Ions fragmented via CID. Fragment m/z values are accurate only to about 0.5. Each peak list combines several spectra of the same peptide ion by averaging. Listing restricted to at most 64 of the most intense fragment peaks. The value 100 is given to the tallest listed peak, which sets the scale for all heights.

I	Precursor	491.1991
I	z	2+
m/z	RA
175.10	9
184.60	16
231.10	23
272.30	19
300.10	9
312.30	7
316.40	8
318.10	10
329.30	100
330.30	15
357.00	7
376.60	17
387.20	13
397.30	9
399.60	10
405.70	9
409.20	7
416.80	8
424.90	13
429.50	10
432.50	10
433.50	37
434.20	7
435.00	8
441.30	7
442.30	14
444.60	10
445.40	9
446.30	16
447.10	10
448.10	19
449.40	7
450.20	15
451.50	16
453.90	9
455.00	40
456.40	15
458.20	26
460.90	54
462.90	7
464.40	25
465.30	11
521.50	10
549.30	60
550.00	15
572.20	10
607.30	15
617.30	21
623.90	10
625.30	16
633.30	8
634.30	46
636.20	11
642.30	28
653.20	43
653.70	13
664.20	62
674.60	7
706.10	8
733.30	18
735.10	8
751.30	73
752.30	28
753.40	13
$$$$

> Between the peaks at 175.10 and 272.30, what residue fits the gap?
Spacing 97.20 -> proline (P), residue mass 97.05.

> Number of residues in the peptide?
9 residues long.

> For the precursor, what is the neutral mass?
Using (m/z − 1.00728) × 2, the mass is 980.384 Da.

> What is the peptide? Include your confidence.
DDSDGYGPR
Confidence: confident, 99%

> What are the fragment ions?
y(1) = 175.10, b(2) = 231.10, y(2) = 272.30, b(3)-H2O = 300.10, y(3)-NH3 = 312.30, b(3) = 318.10, y(3) = 329.30, y(5) = 549.30, b(6) = 653.20, y(6) = 664.20, y(7) = 751.30, y(7) 13C = 752.30